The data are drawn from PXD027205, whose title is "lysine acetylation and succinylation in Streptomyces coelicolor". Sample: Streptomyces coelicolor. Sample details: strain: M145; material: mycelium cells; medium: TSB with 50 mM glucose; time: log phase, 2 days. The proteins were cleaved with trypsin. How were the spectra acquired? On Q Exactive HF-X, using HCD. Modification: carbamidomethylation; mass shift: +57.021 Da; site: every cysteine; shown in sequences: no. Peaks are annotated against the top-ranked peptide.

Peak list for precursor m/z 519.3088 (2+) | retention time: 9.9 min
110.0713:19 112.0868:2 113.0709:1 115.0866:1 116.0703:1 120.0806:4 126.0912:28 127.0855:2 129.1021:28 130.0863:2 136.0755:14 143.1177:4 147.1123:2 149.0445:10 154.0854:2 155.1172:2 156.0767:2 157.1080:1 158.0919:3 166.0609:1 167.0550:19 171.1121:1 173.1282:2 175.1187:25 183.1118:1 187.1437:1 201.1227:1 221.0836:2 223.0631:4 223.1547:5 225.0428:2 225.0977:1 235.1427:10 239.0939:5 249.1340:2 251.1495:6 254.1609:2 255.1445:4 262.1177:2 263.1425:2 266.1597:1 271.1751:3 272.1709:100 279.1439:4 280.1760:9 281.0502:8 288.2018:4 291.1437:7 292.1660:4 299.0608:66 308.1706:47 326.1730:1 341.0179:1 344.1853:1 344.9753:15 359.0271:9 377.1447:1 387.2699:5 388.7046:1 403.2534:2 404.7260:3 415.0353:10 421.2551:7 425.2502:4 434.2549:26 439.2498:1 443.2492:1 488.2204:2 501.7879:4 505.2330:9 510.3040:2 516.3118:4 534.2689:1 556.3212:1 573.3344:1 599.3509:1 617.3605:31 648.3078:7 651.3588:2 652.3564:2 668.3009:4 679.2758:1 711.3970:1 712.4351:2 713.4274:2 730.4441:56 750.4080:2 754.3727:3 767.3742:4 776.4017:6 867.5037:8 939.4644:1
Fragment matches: y1 175.1187 | y2 288.2018 | y3 387.2699 | y4 516.3118 | y5 617.3605 | y6 730.4441 | y7 867.5037 | y7^2 434.2549 | b2 308.1706 | b3 421.2551 | b5^2 326.1730 | b6 750.4080 | y1-H2O 157.1080 | y1-NH3 158.0919 | y2-NH3 271.1751 | y5-H2O 599.3509 | y6-H2O 712.4351 | y7-H2O^2 425.2502 | b2-NH3 291.1437 | a1 143.1177 | a2 280.1760 | parent-H2O^2 510.3040 | internal LTEV 443.2492 | Imm-H 110.0713 | Imm-R-NH3 112.0868 | Imm-K(ac)-NH3 126.0912
Putative peptide: K(ac)HLTEVLR
Estimated probability: 99%
Mods: acetylation on K1
Monoisotopic mass: 1036.6029 Da
Mass error: +0.1 ppm
Share of listed intensity explained: 42%
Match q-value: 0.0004
Measured neutral mass: 1036.603 Da
Order taken from the database: none
Probably co-isolated: VYKNFDPR (2+, m/z 519.77): y2 272.1709 | y4 534.2689 | y5 648.3078 | b6 767.3742 | y6 776.4017 | y7 939.4644